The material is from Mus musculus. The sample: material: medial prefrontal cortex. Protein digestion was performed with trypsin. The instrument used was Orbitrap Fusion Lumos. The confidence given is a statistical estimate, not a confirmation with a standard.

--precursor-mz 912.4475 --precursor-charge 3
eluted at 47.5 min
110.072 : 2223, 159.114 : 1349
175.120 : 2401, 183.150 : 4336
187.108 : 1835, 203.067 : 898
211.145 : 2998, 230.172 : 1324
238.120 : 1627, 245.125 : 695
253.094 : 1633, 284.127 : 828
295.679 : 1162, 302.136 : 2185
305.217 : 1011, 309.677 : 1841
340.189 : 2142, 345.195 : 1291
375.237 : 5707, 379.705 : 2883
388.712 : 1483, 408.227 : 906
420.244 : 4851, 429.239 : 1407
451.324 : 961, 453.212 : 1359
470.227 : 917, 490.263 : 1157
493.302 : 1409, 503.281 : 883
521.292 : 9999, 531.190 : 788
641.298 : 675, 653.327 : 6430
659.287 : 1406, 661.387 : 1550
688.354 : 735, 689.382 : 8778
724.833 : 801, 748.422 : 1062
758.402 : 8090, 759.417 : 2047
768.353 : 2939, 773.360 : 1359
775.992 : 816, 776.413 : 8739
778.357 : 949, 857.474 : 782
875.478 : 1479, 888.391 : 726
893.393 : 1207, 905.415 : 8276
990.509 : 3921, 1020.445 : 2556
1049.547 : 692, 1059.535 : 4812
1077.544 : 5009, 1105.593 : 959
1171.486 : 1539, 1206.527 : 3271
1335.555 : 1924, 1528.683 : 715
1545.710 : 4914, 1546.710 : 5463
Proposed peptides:
1) (+304.21)-DTPASVDSIPLEWDHDYDLSR (99%)
Mods: a TMTpro tag on the N-terminus; Chemical formula: C114[13C]7H180N28[15N]2O42; Monoisotopic mass: 2734.3047 Da; Matched intensity: 86%; Backbone bonds with an ion: 18 of 20; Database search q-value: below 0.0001; Neutral mass: 2734.321 Da; Order not fixed by the main ion series: P3-A4, L19-S20
Identified fragments: {"H immonium": 110.07, "internal-SV-CO": 159.11, "y1": 175.12, "internal-IP-CO": 183.15, "internal-SV": 187.11, "internal-DS": 203.07, "internal-IP": 211.15, "y2-NH3": 245.13, "internal-DH": 253.09, "internal-SVD-H2O": 284.13, "internal-SVD": 302.14, "cleaved tag": 305.22, "internal-PLE": 340.19, "y3": 375.24, "b1": 420.24, "y7^2": 453.21, "internal-PASVD": 470.23, "y4": 490.26, "a2": 493.30, "b2-H2O": 503.28, "b2": 521.29, "internal-PLEWD": 641.30, "y5": 653.33, "y10-H2O^2": 659.29, "a4": 661.39, "b4": 689.38, "y11^2": 724.83, "a5": 748.42, "b5-H2O": 758.40, "y6": 768.35, "y12^2": 773.36, "b5": 776.41, "internal-PLEWDH": 778.36, "b6-H2O": 857.47, "b6": 875.48, "y7-NH3": 888.39, "y7": 905.42, "b7": 990.51, "y8": 1020.45, "a8": 1049.55, "b8-H2O": 1059.54, "b8": 1077.54, "y9": 1206.53, "y10": 1335.56, "y12-NH3": 1528.68, "y12": 1545.71, "y12 iso1": 1546.71}